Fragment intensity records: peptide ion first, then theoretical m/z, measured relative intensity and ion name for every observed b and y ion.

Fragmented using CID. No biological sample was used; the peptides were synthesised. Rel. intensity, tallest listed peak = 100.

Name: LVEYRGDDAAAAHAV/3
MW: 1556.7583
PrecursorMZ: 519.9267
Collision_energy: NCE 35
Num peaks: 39
189.123 1 y2
199.113 1 y4(2+)
213.160 12 b2
234.632 1 y5(2+)
270.150 1 y6(2+)
305.669 1 y7(2+)
326.182 1 y3
331.187 1 b5(2+)
342.202 2 b3
359.698 1 b6(2+)
363.182 1 y8(2+)
397.219 5 y4
417.211 1 b7(2+)
449.207 1 y10(2+)
468.257 10 y5
474.725 3 b8(2+)
505.266 1 b4
510.243 5 b9(2+)
527.257 1 y11(2+)
539.294 8 y6
545.762 5 b10(2+)
581.280 3 b11(2+)
608.789 9 y12(2+)
610.331 2 y7
616.799 1 b12(2+)
661.367 1 b5
673.310 100 y13(2+)
685.328 2 b13(2+)
718.388 1 b6
720.847 2 b14(2+)
722.844 13 y14(2+)
725.358 1 y8
833.415 1 b7
840.385 1 y9
897.406 1 y10
948.442 1 b8
1019.479 1 b9
1090.516 1 b10
1232.591 1 b12

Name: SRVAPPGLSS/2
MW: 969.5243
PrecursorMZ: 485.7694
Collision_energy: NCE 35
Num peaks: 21
193.082 14 y2
244.140 1 b2
256.153 1 b5(2+)
304.679 1 b6(2+)
306.166 1 y3
333.190 1 b7(2+)
343.209 1 b3
363.187 1 y4
389.732 32 b8(2+)
414.246 34 b4
433.248 100 b9(2+)
442.253 1 y9(2+)
460.240 3 y5
511.299 3 b5
557.293 34 y6
608.352 1 b6
628.330 1 y7
665.373 2 b7
727.398 1 y8
778.457 50 b8
865.489 1 b9

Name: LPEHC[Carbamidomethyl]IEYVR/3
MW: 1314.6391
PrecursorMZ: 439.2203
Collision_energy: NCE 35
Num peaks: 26
175.119 4 y1
211.144 1 b2
219.129 1 y3(2+)
239.126 1 b4(2+)
274.187 2 y2
283.650 1 y4(2+)
319.142 3 b5(2+)
340.187 1 b3
340.192 1 y5(2+)
375.684 5 b6(2+)
420.208 6 y6(2+)
440.205 1 b7(2+)
477.246 2 b4
488.737 6 y7(2+)
553.258 6 y8(2+)
566.293 13 y4
571.271 1 b9(2+)
601.785 100 y9(2+)
637.276 2 b5
679.377 2 y5
750.360 1 b6
839.408 1 y6
879.403 1 b7
976.467 1 y7
1042.466 1 b8
1105.510 1 y8

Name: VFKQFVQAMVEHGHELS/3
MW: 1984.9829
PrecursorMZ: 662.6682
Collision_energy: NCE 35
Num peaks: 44
188.123 1 b3(2+)
219.134 10 y2
243.121 5 y4(2+)
247.144 7 b2
252.152 1 b4(2+)
340.162 4 y6(2+)
348.177 6 y3
375.221 15 b6(2+)
375.239 15 b3
404.683 3 y7(2+)
439.250 10 b7(2+)
454.217 10 y8(2+)
485.235 15 y4
503.298 23 b4
519.737 16 y9(2+)
540.289 25 b9(2+)
542.257 19 y5
555.256 25 y10(2+)
589.823 67 b10(2+)
619.285 35 y11(2+)
650.366 49 b5
654.344 80 b11(2+)
668.819 3 y12(2+)
679.316 15 y6
722.874 9 b12(2+)
742.354 33 y13(2+)
749.434 10 b6
751.385 12 b13(2+)
806.383 42 y14(2+)
808.358 12 y7
870.430 75 y15(2+)
877.493 19 b7
884.435 100 b15(2+)
907.427 14 y8
940.977 6 b16(2+)
948.530 9 b8
1038.467 8 y9
1079.571 13 b9
1109.504 8 y10
1178.639 4 b10
1237.563 1 y11
1307.682 1 b11
1336.631 1 y12
1483.700 1 y13

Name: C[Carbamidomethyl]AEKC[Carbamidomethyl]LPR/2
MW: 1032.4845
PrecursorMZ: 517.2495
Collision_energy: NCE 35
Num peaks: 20
175.119 37 y1
232.075 22 b2
245.110 9 b4(2+)
272.172 42 y2
273.147 11 y4(2+)
325.125 2 b5(2+)
337.194 11 y5(2+)
361.118 72 b3
381.667 10 b6(2+)
385.256 38 y3
430.194 24 b7(2+)
437.234 31 y7(2+)
489.213 100 b4
545.286 97 y4
649.243 14 b5
673.381 68 y5
762.327 26 b6
802.424 61 y6
859.380 28 b7
873.461 5 y7

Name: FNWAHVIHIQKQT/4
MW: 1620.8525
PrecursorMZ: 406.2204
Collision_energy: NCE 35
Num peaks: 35
120.066 17 y1
248.124 1 y2
252.145 1 y6(3+)
262.119 11 b2
309.184 9 y5(2+)
322.863 2 y8(3+)
328.651 4 b5(2+)
335.840 2 b8(3+)
368.549 5 y9(3+)
373.535 2 b9(3+)
376.219 3 y3
377.714 11 y6(2+)
378.185 11 b6(2+)
392.228 11 y10(3+)
416.221 1 b10(3+)
434.256 5 y7(2+)
434.727 5 b7(2+)
454.254 90 y11(3+)
458.919 3 b11(3+)
483.790 10 y8(2+)
492.269 100 y12(3+)
503.256 14 b8(2+)
504.278 6 y4
552.320 6 y9(2+)
559.798 1 b9(2+)
587.838 14 y10(2+)
617.362 1 y5
623.828 2 b10(2+)
656.294 1 b5
687.875 2 b11(2+)
754.421 1 y6
755.362 1 b6
868.446 1 b7
1103.632 1 y9
1118.589 1 b9

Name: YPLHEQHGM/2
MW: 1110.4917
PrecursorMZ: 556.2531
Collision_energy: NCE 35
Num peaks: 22
207.080 7 y2
236.602 1 y4(2+)
256.137 2 b4(2+)
261.123 22 b2
301.124 2 y5(2+)
344.139 17 y3
369.653 15 y6(2+)
374.207 11 b3
426.195 33 y7(2+)
453.217 72 b7(2+)
472.197 30 y4
474.721 100 y8(2+)
481.728 85 b8(2+)
511.266 18 b4
601.240 19 y5
640.309 17 b5
738.299 57 y6
768.367 19 b6
851.383 30 y7
905.426 14 b7
948.436 8 y8
962.448 6 b8